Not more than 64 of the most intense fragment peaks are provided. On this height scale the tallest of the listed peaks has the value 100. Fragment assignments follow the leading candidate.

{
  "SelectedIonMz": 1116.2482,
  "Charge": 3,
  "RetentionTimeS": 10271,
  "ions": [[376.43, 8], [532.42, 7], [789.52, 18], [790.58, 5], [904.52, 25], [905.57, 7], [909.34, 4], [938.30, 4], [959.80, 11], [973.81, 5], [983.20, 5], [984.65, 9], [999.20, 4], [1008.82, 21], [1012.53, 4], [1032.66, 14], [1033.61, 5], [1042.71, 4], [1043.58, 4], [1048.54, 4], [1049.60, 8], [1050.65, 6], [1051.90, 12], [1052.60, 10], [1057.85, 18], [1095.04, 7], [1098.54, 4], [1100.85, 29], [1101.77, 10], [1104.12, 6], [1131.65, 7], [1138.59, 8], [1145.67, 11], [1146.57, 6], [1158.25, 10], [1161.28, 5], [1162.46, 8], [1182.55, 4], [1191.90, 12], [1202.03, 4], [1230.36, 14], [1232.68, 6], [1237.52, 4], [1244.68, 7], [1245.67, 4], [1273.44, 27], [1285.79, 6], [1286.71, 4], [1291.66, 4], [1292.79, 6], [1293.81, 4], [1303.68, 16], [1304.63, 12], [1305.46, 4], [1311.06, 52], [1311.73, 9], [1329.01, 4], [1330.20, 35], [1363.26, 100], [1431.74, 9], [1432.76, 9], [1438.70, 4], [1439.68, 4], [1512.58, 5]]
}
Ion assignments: 376.43 y1 | 789.52 y5 | 904.52 y6 | 1032.66 y7 | 1145.67 y8 | 1244.68 y9 | 1057.85 y19++ | 984.65 b6 | 1131.65 b7 | 1232.68 b8 | 1303.68 b9 | 1431.74 b11 | 1051.90 b18++ | 1158.25 b20++ | 1285.79 b9-H2O | 790.58 y5 iso1 | 905.57 y6 iso1 | 1033.61 y7 iso1 | 1146.57 y8 iso1 | 1245.67 y9 iso1 | 1286.71 b9-H2O iso1 | 1304.63 b9 iso1 | 1432.76 b11 iso1
Best hit: [TMT6plex]-TTYFEIFTAGAGTGEVEVVIQDPMGQK[TMT6plex] (90%)
PTMs: a TMT 6/10/11-plex tag on the N-terminus and a TMT 6/10/11-plex tag on K27
Elemental formula: C145[13C]8H238N32[15N]2O47S
Monoisotopic mass: 3345.7208 Da
Matched intensity: 32%
Bonds covered: 11 of 26
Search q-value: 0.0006
Source protein: Filamin-A (FLNA, P21333)
Residues: 401-427
Observed mass: 3345.723 Da
Order not shown by the fragments: T1-I6, G10-A11, G12-V18, P23-Q26

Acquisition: Biological source: Homo sapiens. Digestion protease: trypsin. These are CID spectra acquired on Orbitrap Fusion Lumos. Fragments were measured at unit resolution, so match them within 0.5 m/z.